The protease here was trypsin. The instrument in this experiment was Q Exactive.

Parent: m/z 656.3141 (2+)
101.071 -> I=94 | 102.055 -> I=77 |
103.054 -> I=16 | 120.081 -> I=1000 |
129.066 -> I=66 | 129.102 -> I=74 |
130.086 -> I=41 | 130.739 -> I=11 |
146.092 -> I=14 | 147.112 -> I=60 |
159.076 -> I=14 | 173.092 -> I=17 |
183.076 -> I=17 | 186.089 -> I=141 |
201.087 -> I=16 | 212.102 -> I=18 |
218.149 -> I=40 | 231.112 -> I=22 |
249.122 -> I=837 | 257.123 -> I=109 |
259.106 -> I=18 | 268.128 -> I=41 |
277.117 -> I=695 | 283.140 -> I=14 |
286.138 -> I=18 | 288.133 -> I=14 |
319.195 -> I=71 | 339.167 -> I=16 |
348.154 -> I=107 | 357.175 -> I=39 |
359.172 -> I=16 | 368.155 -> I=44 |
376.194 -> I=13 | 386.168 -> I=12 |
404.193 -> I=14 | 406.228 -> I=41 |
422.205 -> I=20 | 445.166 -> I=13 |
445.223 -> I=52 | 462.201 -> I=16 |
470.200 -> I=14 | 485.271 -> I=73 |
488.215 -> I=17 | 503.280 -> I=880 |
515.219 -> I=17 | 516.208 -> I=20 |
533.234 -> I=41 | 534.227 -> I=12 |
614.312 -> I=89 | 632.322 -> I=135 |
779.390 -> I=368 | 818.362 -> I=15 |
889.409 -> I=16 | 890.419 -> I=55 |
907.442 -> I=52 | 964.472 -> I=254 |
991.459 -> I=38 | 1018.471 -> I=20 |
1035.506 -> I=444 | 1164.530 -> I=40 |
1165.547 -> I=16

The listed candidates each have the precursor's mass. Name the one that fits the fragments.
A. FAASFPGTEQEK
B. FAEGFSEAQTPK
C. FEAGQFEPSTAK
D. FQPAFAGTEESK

C

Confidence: secure
Peaks accounted for:
101.07  imm. Q
102.06  imm. E
120.08  imm. F
129.07  internal-AG
129.10  y1-H2O
130.09  y1-NH3
147.11  y1
173.09  internal-TA
183.08  internal-EA-H2O
201.09  internal-EA
218.15  y2
249.12  a2
257.12  internal-AGQ
259.11  b2-H2O
268.13  internal-PST-H2O
277.12  b2
286.14  internal-PST
319.20  y3
348.15  b3
357.18  internal-PSTA
386.17  internal-EAGQ
404.19  internal-AGQF
406.23  y4
445.22  y8-H2O^2
485.27  y5-H2O
503.28  y5
515.22  b5-H2O
516.21  b5-NH3
533.23  b5
614.31  y6-H2O
632.32  y6
779.39  y7
890.42  y8-NH3
907.44  y8
964.47  y9
1018.47  y10-NH3
1035.51  y10